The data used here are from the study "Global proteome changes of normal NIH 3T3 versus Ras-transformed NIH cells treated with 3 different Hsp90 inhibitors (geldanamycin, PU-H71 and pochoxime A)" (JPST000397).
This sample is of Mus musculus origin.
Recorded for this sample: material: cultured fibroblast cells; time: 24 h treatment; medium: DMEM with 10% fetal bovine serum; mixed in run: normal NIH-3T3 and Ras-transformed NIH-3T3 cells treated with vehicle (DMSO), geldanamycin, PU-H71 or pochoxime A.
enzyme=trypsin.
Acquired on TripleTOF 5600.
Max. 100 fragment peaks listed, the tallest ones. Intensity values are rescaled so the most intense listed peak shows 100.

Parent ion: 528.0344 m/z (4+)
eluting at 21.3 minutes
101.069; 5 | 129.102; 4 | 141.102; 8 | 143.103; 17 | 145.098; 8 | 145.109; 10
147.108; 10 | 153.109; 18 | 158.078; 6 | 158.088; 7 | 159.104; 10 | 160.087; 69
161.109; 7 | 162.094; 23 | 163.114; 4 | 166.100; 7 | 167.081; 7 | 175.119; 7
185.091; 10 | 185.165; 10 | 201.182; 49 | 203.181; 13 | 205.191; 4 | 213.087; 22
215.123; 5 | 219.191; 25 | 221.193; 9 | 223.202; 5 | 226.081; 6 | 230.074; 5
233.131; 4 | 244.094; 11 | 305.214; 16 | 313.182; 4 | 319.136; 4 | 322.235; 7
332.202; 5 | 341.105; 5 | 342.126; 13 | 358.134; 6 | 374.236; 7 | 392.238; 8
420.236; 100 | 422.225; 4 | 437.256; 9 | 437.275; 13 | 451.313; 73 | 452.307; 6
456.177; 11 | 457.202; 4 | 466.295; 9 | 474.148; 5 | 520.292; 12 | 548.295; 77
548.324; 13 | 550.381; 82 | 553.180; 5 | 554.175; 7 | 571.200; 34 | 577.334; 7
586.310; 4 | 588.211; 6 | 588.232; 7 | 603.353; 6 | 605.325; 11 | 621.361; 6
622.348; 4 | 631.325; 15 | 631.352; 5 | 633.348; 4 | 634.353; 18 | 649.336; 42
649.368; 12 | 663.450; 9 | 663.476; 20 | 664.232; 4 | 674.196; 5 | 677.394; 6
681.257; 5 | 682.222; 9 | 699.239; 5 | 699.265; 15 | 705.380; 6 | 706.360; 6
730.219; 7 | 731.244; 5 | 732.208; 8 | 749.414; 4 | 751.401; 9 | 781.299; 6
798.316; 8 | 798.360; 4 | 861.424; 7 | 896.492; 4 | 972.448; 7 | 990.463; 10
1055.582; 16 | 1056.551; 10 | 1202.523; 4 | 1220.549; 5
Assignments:
* 101.069 = Q immonium
* 342.126 = int PDE
* 358.134 = int NDQ
* 392.238 = a1
* 420.236 = b1
* 451.313 = y1
* 457.202 = int NDQV
* 520.292 = a2
* 548.295 = b2
* 550.381 = y2
* 571.200 = int PDEND
* 621.361 = a3
* 631.325 = b3-H2O
* 649.336 = b3
* 663.476 = y3
* 861.424 = b5
* 972.448 = b6-H2O
* 990.463 = b6
* 1202.523 = b8-NH3
First choice: (itraq8)-DQTPDENDQVIVK(itraq8), 99%
Modified residues: an iTRAQ 8-plex tag on the N-terminus and an iTRAQ 8-plex tag on K13; Elemental formula: C76[13C]14H149N23[15N]2O32; Calculated monoisotopic mass: 2108.1211 Da; Precursor mass error: -6.0 ppm; Bond coverage: 8 of 12; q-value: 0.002; Protein: Insulin-like growth factor 2 mRNA-binding protein 1 (Igf2bp1, O88477); Position in protein: 526-538; Observed mass: 2108.108 Da